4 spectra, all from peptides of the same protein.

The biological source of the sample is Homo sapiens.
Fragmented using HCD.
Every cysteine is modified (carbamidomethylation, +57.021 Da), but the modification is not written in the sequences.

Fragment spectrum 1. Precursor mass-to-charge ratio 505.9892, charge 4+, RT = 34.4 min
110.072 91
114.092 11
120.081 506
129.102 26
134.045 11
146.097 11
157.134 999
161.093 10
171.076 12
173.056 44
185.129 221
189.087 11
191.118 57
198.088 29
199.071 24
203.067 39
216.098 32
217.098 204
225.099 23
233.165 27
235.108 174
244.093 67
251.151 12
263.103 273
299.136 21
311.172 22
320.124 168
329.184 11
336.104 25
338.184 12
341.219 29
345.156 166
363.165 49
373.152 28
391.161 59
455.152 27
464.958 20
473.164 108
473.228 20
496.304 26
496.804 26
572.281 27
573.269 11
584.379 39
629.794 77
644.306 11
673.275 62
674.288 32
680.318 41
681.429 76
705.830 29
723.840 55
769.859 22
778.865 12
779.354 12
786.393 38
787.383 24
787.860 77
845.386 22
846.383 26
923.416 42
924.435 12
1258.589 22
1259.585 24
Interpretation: AIFDGASTPTHHLSLHSDD
Probability: 0.99
Also possible: -
Ions assigned: 134.045 [y1]; 336.104 [y3]; 473.164 [y4]; 673.275 [y6]; 923.416 [y8]; 1258.589 [y11]; 629.794 [y11++]; 680.318 [y12++]; 723.840 [y13++]; 787.860 [y15++]; 845.386 [y16++]; 185.129 [b2]; 455.152 [y4-H2O]; 778.865 [y15-H2O++]; 644.306 [b7-H2O]; 157.134 [a2]; 161.093 [ST-CO internal]; 171.076 [ST-H2O internal]; 173.056 [DG internal]; 189.087 [ST internal]; 198.088 [GAS-H2O internal]; 203.067 [SD internal]; 216.098 [GAS internal]; 225.099 [HS internal]; 235.108 [FD-CO internal]; 244.093 [DGA internal]; 251.151 [HL internal]; 263.103 [FD internal]; 320.124 [FDG internal]; 338.184 [HLS internal]; 391.161 [FDGA internal]; 473.228 [PTHH internal]; 110.072 [immonium H]; 120.081 [immonium F]; 1259.585 [y11 iso1]

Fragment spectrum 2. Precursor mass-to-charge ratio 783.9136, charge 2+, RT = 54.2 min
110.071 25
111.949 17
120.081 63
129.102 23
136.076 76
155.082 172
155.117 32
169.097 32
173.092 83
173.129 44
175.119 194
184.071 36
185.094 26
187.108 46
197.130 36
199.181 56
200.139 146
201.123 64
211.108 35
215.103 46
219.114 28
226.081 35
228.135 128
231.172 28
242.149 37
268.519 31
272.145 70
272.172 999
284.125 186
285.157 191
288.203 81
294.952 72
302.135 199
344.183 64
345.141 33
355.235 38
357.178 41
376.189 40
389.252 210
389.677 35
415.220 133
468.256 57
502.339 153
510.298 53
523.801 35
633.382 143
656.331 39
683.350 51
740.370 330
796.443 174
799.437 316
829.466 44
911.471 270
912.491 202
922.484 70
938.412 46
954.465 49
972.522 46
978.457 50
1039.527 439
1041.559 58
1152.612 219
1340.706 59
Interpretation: ATELLQDYMLTLR
Probability: 0.99
Also possible: -
Ions assigned: 175.119 [y1]; 288.203 [y2]; 389.252 [y3]; 502.339 [y4]; 633.382 [y5]; 796.443 [y6]; 911.471 [y7]; 1039.527 [y8]; 1152.612 [y9]; 173.092 [b2]; 302.135 [b3]; 415.220 [b4]; 155.082 [b2-H2O]; 284.125 [b3-H2O]; 510.298 [b5-H2O]; 242.149 [LQ internal]; 344.183 [TEL internal]; 355.235 [LLQ internal]; 357.178 [LQD internal]; 136.076 [immonium Y]

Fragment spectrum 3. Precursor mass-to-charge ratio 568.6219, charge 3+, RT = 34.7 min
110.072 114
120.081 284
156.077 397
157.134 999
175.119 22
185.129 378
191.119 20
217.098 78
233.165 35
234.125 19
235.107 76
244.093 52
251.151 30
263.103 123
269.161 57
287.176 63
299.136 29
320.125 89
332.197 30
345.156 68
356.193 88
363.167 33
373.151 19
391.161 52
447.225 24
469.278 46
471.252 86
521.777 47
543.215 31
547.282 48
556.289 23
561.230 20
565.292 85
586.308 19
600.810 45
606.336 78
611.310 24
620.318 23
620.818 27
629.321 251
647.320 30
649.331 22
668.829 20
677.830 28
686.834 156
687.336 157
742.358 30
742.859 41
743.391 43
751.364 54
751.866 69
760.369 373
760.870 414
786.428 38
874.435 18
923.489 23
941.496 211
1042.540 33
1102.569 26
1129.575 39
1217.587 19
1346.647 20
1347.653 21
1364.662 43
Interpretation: AIFDGASTPTHHLSLH
Probability: 0.99
Also possible: -
Ions assigned: 156.077 [y1]; 269.161 [y2]; 356.193 [y3]; 469.278 [y4]; 606.336 [y5]; 743.391 [y6]; 941.496 [y8]; 471.252 [y8++]; 1042.540 [y9]; 521.777 [y9++]; 1129.575 [y10]; 565.292 [y10++]; 600.810 [y11++]; 629.321 [y12++]; 686.834 [y13++]; 760.369 [y14++]; 185.129 [b2]; 332.197 [b3]; 447.225 [b4]; 251.151 [y2-H2O]; 923.489 [y8-H2O]; 556.289 [y10-H2O++]; 620.318 [y12-H2O++]; 677.830 [y13-H2O++]; 751.364 [y14-H2O++]; 157.134 [a2]; 235.107 [FD-CO internal]; 244.093 [DGA internal]; 263.103 [FD internal]; 320.125 [FDG internal]; 391.161 [FDGA internal]; 586.308 [PTHHL internal]; 110.072 [immonium H]; 120.081 [immonium F]; 620.818 [y12-H2O++ iso1]; 687.336 [y13++ iso1]; 751.866 [y14-H2O++ iso1]; 760.870 [y14++ iso1]

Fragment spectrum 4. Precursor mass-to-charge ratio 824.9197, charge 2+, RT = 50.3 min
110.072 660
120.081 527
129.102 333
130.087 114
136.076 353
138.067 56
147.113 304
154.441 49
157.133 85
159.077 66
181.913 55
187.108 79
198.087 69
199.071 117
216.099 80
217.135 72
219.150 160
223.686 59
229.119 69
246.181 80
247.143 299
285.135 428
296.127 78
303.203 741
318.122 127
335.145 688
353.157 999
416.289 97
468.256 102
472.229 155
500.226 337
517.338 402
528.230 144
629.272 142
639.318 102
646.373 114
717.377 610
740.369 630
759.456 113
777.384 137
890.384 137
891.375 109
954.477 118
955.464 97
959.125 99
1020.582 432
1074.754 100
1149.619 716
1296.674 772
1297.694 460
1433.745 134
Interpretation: SQHFENFLETIGVK
Probability: 0.99
Also possible: -
Ions assigned: 147.113 [y1]; 246.181 [y2]; 303.203 [y3]; 416.289 [y4]; 517.338 [y5]; 646.373 [y6]; 759.456 [y7]; 1020.582 [y9]; 1149.619 [y10]; 1296.674 [y11]; 1433.745 [y12]; 717.377 [y12++]; 216.099 [b2]; 353.157 [b3]; 500.226 [b4]; 629.272 [b5]; 890.384 [b7]; 129.102 [y1-H2O]; 130.087 [y1-NH3]; 198.087 [b2-H2O]; 199.071 [b2-NH3]; 335.145 [b3-H2O]; 472.229 [a4]; 285.135 [HF internal]; 110.072 [immonium H]; 120.081 [immonium F]

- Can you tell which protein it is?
  Cerebral cavernous malformations 2 protein (CCM2, Q9BSQ5).

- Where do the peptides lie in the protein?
  AIFDGASTPTHHLSLH (232-247), AIFDGASTPTHHLSLHSDD (232-250), ATELLQDYMLTLR (295-307), SQHFENFLETIGVK (362-375).

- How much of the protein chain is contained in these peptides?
  10% of the protein: 46 of 444 residues.